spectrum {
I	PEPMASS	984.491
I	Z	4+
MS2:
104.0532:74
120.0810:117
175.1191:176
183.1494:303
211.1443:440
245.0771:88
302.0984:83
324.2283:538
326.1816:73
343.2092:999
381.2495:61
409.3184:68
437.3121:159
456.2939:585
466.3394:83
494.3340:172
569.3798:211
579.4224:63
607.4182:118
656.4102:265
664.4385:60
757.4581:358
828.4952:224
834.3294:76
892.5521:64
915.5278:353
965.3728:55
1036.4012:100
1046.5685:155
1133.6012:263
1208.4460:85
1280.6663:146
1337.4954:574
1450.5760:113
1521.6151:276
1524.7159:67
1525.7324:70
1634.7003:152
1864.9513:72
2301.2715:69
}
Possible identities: {"WVGMC[+71.0371]GEMAGDEIAIPILLGLGLDEFSMSATSILPAR": 0.90}
Protein match: Phosphoenolpyruvate-protein phosphotransferase (ptsI, P08838)
Taxon: Bacillus subtilis
Interpreted peaks: 104.0532 is M immonium; 120.0810 is F immonium; 175.1191 is y1; 183.1494 is internal IP-CO; 211.1443 is internal IP; 245.0771 is internal DE; 302.0984 is internal GDE; 324.2283 is internal IPI; 326.1816 is y3-NH3; 343.2092 is y3; 437.3121 is internal IPIL; 456.2939 is y4; 494.3340 is internal PILLG; 569.3798 is y5; 607.4182 is internal PILLGL; 656.4102 is y6; 757.4581 is y7; 828.4952 is y8; 834.3294 is b7; 915.5278 is y9; 965.3728 is b8; 1036.4012 is b9; 1046.5685 is y10; 1133.6012 is y11; 1208.4460 is b11; 1280.6663 is y12; 1337.4954 is b12; 1450.5760 is b13; 1521.6151 is b14; 1634.7003 is b15; 1864.9513 is y18; 2301.2715 is y22

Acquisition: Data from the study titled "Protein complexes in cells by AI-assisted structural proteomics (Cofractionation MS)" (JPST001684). The specimen is from Bacillus subtilis subsp. subtilis str. 168. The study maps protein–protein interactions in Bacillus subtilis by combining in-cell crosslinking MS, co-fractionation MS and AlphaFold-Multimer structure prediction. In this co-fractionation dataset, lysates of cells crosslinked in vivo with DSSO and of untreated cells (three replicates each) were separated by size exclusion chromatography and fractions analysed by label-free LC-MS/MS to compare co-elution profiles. Conditions of this sample: strain: 168. The proteins had been digested by trypsin. Spectrometer: Q Exactive.